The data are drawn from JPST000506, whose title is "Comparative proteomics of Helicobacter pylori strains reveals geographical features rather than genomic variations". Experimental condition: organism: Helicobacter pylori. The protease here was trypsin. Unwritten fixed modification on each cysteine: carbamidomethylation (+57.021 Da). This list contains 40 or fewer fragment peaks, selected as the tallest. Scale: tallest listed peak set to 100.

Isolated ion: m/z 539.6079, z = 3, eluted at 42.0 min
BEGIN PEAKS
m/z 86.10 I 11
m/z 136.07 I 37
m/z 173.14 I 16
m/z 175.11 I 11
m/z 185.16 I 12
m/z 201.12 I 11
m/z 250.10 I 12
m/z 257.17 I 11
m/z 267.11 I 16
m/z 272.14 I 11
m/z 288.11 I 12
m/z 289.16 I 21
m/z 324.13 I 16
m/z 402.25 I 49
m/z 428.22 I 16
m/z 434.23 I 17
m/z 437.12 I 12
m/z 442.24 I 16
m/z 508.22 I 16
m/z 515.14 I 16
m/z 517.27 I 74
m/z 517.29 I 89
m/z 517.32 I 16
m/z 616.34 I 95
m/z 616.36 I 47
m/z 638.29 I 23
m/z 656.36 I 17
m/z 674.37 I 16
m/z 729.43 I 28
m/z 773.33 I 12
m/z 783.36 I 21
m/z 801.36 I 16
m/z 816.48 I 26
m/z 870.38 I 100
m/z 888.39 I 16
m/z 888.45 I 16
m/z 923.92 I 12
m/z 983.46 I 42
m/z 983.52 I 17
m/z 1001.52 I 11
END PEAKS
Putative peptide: NIHEGSYSLVDLNR
ID confidence: high
Also possible: -
PTMs: none | Elemental formula: C69H109N21O24 | Monoisotopic mass: 1615.7954 Da | Precursor mass error: +4.0 ppm | Explained intensity: 57% | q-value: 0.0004 | From protein: Aspartyl/glutamyl-tRNA(Asn/Gln) amidotransferase subunit B (gatB, O25372) | Measured neutral mass: 1615.802 Da
Peak identities: {"y1": 175.11, "internal SL": 201.12, "internal HE": 267.11, "y2-17": 272.14, "y2": 289.16, "internal HEG": 324.13, "y3": 402.25, "internal VDLN": 442.24, "y4": 517.27, "y5": 616.34, "b6": 638.29, "y6": 729.43, "b7-18": 783.36, "b7": 801.36, "y7": 816.48, "b8-18": 870.38, "b8": 888.39, "b9-18": 983.46}